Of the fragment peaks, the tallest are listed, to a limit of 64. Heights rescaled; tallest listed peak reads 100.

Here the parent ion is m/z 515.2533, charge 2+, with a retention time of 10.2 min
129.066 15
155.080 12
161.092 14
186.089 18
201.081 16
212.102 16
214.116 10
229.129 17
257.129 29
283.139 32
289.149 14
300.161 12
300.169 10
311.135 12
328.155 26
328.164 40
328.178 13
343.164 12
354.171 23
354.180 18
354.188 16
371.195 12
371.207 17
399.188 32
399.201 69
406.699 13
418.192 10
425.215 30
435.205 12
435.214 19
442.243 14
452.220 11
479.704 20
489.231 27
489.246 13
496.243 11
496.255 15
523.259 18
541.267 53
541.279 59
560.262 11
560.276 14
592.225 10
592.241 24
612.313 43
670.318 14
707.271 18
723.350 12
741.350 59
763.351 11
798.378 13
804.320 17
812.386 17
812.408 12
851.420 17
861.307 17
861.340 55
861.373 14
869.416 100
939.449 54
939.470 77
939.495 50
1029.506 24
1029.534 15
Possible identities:
#1 AGGAAAAAAEAGAA, 99%
Molecular formula: C41H68N14O17; Calculated mass: 1028.4887 Da; Cleavages seen: 11 of 13; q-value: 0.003; Order not fixed by the main ion series: A1-G2
Fragment ions:
- b2, 129.07
- y2, 161.09
- b3, 186.09
- a4, 229.13
- b4, 257.13
- y4, 289.15
- a5, 300.17
- b5, 328.16
- internal-AAAE, 343.16
- a6, 371.21
- b6, 399.20
- y5, 418.19
- b7-H2O, 452.22
- y6, 489.23
- b8-H2O, 523.26
- b8, 541.27
- y7, 560.26
- b9, 612.31
- b10-H2O, 723.35
- b10, 741.35
- b11, 812.39
- b12, 869.42

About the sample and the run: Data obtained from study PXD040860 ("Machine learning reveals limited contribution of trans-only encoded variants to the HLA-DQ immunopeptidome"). The sample analysed here came from Homo sapiens. Sample conditions: run type: fraction series; strain: IHW09090; material: HLA-homozygous B lymphoblastoid cells; medium: RPMI with 15% fetal bovine serum and sodium pyruvate; extract: HLA-DQ-bound peptides (SPVL3 antibody affinity eluate); fraction: RP-HPLC fraction 16. Note that the peptides were measured with no protease digestion. Acquisition instrument: TripleTOF 5600.